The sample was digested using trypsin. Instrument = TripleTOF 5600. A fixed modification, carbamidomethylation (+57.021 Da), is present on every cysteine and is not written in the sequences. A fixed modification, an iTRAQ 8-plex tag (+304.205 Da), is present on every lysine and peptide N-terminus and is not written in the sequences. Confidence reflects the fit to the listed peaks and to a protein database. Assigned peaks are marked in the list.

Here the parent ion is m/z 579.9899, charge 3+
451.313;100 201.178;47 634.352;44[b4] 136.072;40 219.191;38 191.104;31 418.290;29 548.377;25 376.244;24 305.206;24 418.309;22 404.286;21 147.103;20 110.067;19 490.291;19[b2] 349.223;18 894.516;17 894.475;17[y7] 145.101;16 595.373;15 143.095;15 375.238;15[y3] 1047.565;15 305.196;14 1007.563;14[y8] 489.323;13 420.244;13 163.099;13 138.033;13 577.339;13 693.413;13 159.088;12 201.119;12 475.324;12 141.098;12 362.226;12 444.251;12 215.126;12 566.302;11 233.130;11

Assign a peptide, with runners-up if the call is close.
1. ANSGPLDQYLSLR [high]

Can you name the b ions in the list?
b2 and b4.

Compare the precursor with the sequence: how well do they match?
Using the theoretical m/z of 579.9861, one obtains an error of +6.6 ppm.